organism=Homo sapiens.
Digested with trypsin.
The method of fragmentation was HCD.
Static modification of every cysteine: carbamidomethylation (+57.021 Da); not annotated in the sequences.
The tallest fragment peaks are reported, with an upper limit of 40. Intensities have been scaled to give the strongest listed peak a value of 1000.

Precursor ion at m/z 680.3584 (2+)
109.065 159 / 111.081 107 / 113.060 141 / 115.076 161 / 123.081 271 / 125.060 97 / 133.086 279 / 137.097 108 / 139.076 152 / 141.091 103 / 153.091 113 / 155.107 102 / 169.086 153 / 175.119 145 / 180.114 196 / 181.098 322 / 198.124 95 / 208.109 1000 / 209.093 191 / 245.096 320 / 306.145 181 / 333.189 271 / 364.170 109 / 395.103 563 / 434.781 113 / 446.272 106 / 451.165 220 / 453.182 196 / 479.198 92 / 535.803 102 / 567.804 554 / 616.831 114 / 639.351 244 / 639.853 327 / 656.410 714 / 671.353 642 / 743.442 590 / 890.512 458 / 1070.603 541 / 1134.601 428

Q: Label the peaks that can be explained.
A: y1 +R at 175.119; y3 +SA at 333.189; y4 +I at 446.272; y6 +PL at 656.410; y7 +S at 743.442; y8 +F at 890.512; y10 +PM(+15.99) at 1134.601; y10^2+ at 567.804; y10-CH4SO at 1070.603; y10-CH4SO^2+ at 535.803; b2-H2O at 208.109; b2-NH3 at 209.093; b3-NH3 at 306.145; b4-NH3 at 453.182; a2 at 198.124; precursor-H2O^2+ at 671.353; int PM(+15.99) at 245.096; int PM(+15.99)FS at 479.198

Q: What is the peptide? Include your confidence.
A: QPPM(+15.99)FSPLISAR (0.99)

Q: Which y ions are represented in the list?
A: y1, y3, y4, y6, y7, y8 and y10.

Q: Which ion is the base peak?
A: m/z 208.109 is assigned as b2-H2O, that is, the first 2 residues (QP), charge 1+ after loss of water.

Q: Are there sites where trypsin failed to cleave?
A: No, none.